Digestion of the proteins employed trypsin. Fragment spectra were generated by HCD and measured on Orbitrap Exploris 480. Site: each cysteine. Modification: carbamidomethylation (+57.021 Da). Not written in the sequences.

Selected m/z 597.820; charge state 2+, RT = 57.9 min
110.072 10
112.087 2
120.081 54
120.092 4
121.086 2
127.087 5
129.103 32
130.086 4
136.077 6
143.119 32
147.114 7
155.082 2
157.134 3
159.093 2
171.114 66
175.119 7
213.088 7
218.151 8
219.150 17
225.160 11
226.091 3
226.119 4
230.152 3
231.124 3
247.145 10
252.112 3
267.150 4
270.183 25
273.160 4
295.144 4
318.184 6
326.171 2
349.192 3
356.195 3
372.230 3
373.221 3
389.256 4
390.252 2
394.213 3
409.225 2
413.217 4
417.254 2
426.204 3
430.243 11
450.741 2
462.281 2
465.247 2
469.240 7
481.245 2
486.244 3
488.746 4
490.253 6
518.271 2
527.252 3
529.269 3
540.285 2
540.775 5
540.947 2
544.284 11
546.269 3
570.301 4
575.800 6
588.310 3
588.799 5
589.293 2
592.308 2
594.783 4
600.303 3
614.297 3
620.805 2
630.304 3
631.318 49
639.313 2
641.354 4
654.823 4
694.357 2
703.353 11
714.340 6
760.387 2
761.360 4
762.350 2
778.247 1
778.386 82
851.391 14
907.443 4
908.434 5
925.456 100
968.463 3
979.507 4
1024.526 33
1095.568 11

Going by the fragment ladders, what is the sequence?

From precursor m/z 597.820 and charge 2+, the neutral mass comes to 1193.625 Da.

Take water plus a proton (19.018) as the start and read the y series from the C-terminus:
y1 175.119: +156.101 = R
y3 373.221: +198.102 = perhaps P + T (order unknown)
y4 430.243: +57.022 = G
y5 544.284: +114.041 = N
y6 631.318: +87.034 = S
y7 778.386: +147.068 = F
y8 925.456: +147.070 = F
y9 1024.526: +99.070 = V
y10 1095.568: +71.042 = A
From the last y ion to the intact peptide (MH+): 99.06 = V

Take a proton (1.007) as the start and read the b series from the N-terminus:
b2 171.114: +170.107 = perhaps A + V, or G + L/I (order unknown)
b3 270.183: +99.069 = V
b4 417.254: +147.071 = F

These steps get as far as VAVFFSNG[gap 198.102]R, leaving the gaps open.

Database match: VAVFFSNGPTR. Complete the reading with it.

- PT: calculated 198.100, observed 198.102
Calculated mass 1193.619 Da; observed 1193.625 Da.

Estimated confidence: near certain
Fragment annotation:
175.12 → y1 +R
373.22 → y3 +PT
430.24 → y4 +G
544.28 → y5 +N
631.32 → y6 +S
778.39 → y7 +F
925.46 → y8 +F
1024.53 → y9 +V
1095.57 → y10 +A
171.11 → b2 +VA
270.18 → b3 +V
417.25 → b4 +F
356.20 → y3-NH3
413.22 → y4-NH3
614.30 → y6-NH3
761.36 → y7-NH3
907.44 → y8-H2O
908.43 → y8-NH3
143.12 → a2
389.26 → a4
127.09 → GP-CO internal
155.08 → GP internal
219.15 → VF-CO internal
247.15 → VF internal
267.15 → FF-CO internal
295.14 → FF internal
318.18 → AVF internal
394.21 → VFF internal
481.25 → VFFS internal
112.09 → imm R-NH3
120.08 → imm F
121.09 → imm F iso1